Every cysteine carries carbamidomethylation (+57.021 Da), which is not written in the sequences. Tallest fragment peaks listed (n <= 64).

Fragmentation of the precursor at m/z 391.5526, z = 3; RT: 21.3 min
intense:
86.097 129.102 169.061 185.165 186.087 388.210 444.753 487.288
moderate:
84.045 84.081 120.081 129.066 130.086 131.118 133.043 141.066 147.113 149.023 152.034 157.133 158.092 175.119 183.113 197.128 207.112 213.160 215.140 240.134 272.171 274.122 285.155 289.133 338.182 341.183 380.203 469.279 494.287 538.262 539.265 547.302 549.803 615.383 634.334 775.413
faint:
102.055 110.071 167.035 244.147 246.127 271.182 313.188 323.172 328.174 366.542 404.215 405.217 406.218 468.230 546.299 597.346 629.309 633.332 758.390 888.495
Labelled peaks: y1 +K 147.113, y5 487.288, y5++ 244.147, y6 +K 615.383, y7 +C 775.413, y7++ 388.210, y8 +L 888.495, y8++ 444.753, y9++ +V 494.287, b2 +GQ 186.087, b3 +V 285.155, y1-H2O 129.102, y1-NH3 130.086, y5-H2O 469.279, y7-NH3 758.390, y10-NH3++ 549.803, b2-NH3 169.061, a2 158.092, int(VL-CO) 185.165, int(VL) 213.160, int(LC-CO) 246.127, int(LC) 274.122, int(CK) 289.133, int(PGSV) 341.183, imm. Q-NH3 84.045, imm. K-NH3 84.081, imm. L/I 86.097, imm. C(cam) 133.043
Best match: GQVLCKPGSVK [firm]
PTMs: only the fixed ones | Molecular formula: C50H89N15O15S | Theoretical neutral mass: 1171.6383 Da | Share of listed intensity explained: 68% | Measured neutral mass: 1171.636 Da

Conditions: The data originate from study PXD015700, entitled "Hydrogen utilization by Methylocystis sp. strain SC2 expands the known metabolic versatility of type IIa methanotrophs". Sample from Methylocystis hydrogenophila. Sample conditions: strain: SC2; material: cells. Proteins were subjected to digestion with trypsin. The instrument in this experiment was Q Exactive.